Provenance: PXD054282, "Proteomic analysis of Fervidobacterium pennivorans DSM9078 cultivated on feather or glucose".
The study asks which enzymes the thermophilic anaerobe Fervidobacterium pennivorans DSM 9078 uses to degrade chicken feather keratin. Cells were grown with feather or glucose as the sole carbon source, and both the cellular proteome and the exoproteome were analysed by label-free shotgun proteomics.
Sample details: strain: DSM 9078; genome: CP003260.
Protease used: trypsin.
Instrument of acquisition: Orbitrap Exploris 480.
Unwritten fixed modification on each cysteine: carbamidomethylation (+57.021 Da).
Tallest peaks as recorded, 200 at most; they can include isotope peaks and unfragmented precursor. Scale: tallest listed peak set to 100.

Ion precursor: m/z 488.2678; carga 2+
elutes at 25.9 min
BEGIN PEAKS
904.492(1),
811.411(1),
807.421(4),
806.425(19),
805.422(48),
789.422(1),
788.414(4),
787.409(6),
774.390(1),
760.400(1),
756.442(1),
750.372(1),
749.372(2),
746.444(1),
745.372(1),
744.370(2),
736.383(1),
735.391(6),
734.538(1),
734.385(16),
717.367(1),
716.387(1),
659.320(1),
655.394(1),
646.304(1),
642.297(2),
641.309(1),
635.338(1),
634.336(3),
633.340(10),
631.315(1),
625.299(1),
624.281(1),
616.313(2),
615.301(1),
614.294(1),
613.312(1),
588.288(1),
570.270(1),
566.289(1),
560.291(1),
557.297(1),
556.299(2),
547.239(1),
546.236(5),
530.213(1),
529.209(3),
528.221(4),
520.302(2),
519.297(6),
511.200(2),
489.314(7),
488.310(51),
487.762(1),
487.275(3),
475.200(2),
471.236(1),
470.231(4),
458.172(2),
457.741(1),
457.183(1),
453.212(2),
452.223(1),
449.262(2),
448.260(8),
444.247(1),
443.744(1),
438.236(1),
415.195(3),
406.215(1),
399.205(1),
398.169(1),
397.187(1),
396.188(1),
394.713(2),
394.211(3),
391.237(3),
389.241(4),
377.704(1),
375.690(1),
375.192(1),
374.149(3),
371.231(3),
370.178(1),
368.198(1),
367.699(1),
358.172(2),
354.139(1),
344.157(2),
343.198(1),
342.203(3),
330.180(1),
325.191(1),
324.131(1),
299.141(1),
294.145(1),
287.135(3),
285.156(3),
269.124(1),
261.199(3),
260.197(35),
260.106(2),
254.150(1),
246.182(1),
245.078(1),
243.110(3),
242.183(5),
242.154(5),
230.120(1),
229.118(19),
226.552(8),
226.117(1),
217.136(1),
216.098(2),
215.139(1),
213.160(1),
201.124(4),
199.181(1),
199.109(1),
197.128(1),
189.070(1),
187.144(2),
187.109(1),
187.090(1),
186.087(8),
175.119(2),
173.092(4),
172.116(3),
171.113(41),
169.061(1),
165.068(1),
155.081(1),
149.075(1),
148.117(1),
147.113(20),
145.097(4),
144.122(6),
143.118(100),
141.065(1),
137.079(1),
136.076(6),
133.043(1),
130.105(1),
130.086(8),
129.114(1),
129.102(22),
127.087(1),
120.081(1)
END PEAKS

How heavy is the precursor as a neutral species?
974.521 Da. Working: subtract the proton mass 1.00728 from the m/z, then multiply by 2.

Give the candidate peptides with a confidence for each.
#1 AVATNAGMIK - very strong

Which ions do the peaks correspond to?
- a2, 143.12
- y8, 805.42
- b2, 171.11
- y2, 260.20
- y1-H2O, 129.10
- y1, 147.11
- y8 isotope, 806.43
- y7, 734.39
- y6, 633.34
- y1-NH3, 130.09
- NA internal, 186.09
- y4, 448.26
- a2 isotope, 144.12
- y8-H2O, 787.41
- y7 isotope, 735.39
- y5, 519.30
- y8-H2O isotope, 788.41
- AT internal, 173.09
- AT-CO internal, 145.10
- y8-H2O²⁺, 394.21
- b2 isotope, 172.12
- NAGM internal, 374.15
- ATN internal, 287.14
- y3, 391.24
- NAG internal, 243.11
- y2 isotope, 261.20
- y6-NH3, 616.31
- ATNA internal, 358.17
- AGM internal, 260.11
- y5 isotope, 520.30
- y4 isotope, 449.26
- TN internal, 216.10
- TNAG internal, 344.16
- y8-H2O²⁺ isotope, 394.71
- AT-H2O internal, 155.08
- y1 isotope, 148.12
- y1-H2O isotope, 130.11
- y9, 904.49
- b4, 343.20
- NA internal isotope, 187.09
- y9-H2O²⁺, 443.74
- y7²⁺, 367.70
- b4-H2O, 325.19
- b9-H2O, 811.41
- ATN-H2O internal, 269.12
- y8-H2O 2nd isotope, 789.42
- y7²⁺ isotope, 368.20
- y7-NH3, 717.37
- GM internal, 189.07

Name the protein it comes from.
Enolase (eno, H9UEN1), residues 382 to 391.

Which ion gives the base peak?
The peak at m/z 143.118 is a2: the first 2 residues (AV), charge 1+, minus CO.